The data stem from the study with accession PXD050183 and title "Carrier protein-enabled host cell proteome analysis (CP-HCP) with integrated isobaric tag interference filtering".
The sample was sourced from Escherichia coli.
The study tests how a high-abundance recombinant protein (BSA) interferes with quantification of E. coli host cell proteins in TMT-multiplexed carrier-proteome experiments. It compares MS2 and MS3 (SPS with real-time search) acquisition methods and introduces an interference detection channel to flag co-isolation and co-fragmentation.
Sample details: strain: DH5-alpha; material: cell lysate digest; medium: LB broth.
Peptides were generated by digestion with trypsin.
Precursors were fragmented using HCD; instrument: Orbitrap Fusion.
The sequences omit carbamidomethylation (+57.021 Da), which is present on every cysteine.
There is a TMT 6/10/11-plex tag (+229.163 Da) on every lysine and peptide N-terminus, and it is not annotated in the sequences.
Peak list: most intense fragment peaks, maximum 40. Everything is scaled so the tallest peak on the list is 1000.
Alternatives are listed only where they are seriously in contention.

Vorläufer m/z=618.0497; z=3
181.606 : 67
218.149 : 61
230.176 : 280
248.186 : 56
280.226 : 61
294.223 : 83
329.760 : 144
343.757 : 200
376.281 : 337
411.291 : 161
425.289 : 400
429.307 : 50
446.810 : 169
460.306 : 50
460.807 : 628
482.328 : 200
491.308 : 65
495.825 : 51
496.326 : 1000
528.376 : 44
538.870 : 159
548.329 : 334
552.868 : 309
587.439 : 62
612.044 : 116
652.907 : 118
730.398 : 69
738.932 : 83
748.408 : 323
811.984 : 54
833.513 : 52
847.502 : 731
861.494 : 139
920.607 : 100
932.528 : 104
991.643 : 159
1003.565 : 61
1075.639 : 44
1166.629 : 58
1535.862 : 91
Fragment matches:
mz,ion
294.223,b1 2+
343.757,b2 2+
376.281,y1
425.289,b3 2+
460.807,b4 2+
491.308,y2
496.326,b5 2+
548.329,y3
552.868,b6 2+
587.439,b1
612.044,prec-H2O 3+
652.907,b8 2+
730.398,y5-H2O
738.932,b10 2+
748.408,y5
861.494,y6
920.607,b4
932.528,y7
991.643,b5
1003.565,y8
1166.629,y9
Call: KVYAAIEAGDK
Probability: 0.99
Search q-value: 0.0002
Species: Escherichia coli
Neutral mass: 1851.127 Da
Residues whose order the peaks leave open: E7-A8